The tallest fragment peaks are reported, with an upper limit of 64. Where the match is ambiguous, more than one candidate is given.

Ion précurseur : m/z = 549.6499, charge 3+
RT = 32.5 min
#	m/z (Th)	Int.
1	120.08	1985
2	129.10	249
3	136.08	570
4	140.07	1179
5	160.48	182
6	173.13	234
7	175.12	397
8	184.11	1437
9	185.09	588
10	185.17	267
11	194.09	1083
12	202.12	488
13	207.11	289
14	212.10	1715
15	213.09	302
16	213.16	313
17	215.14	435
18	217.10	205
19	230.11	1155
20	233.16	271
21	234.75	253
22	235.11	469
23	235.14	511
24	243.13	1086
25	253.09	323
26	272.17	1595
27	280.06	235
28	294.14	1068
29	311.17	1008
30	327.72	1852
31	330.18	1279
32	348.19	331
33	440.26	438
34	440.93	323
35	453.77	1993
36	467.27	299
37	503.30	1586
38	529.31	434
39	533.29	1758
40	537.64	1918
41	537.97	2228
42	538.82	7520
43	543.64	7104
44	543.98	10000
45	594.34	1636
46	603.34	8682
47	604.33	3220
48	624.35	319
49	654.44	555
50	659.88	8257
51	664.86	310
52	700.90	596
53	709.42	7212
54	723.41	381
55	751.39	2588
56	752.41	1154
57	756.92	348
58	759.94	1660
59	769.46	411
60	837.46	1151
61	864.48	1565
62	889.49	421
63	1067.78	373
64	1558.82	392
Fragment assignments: 175.12 y1, 272.17 y2, 654.44 y5, 327.72 y5++, 769.46 y6, 453.77 y7++, 503.30 y8++, 538.82 y9++, 603.34 y10++, 659.88 y11++, 440.26 y11+++, 709.42 y12++, 759.94 y13++, 230.11 b2, 889.49 y7-NH3, 594.34 y10-H2O++, 700.90 y12-NH3++, 212.10 b2-H2O, 213.09 b2-NH3, 311.17 b3-H2O, 723.41 b7-H2O, 202.12 a2, 543.64 precursor-H2O+++, 185.17 int(VL-CO), 213.16 int(VL), 215.14 int(LE-CO), 243.13 int(LE), 253.09 int(HD), 543.98 precursor-H2O+++ 13C
Peptide matches:
- QTVLEAVHDLLRPR	0.99
Precursor mass error: +0.9 ppm | Explained intensity: 69% | Backbone bonds with an ion: 11 of 13 | Organism: Homo sapiens | Order not fixed by the main ion series: L10-R12

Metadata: Taxon: Homo sapiens. Sample conditions: run type: fraction series; strain: Hep3B; material: cells; health: hepatocellular carcinoma; method: Q Exactive, data-dependent LC-MS/MS; fraction: fraction 21. The data were collected using HCD fragmentation.